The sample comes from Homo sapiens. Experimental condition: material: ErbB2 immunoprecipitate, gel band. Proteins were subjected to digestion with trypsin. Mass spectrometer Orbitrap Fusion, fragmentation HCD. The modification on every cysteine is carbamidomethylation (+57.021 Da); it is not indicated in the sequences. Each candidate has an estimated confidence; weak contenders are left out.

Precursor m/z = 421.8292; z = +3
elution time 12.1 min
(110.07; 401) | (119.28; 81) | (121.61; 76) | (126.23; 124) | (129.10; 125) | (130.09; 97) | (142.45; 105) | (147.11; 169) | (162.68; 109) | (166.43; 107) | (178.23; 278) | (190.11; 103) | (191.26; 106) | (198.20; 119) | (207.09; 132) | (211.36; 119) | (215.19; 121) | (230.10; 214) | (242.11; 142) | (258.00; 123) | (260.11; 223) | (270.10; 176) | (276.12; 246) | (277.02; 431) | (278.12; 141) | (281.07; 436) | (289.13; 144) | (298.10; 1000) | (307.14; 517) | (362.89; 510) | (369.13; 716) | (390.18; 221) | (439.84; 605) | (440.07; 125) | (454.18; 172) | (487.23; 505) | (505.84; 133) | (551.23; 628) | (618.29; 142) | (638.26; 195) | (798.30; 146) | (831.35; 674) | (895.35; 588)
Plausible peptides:
  ACHPCSPM[+15.9949]CK (confidence 99%)
Elemental formula: C48H78N16O16S4 | Precursor mass error: -0.5 ppm | Intensity explained: 48% | Bonds covered: 7 of 9 | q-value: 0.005 | Order not fixed by the main ion series: A1-H3
Peaks accounted for: 110.07 imm(H); 129.10 y1-18; 130.09 y1-17; 147.11 y1; 276.12 y4^2+; 289.13 y2-18; 307.14 y2; 369.13 b3; 390.18 y3-64; 454.18 y3; 487.23 y4-64; 551.23 y4; 638.26 y5; 798.30 y6; 831.35 y7-64; 895.35 y7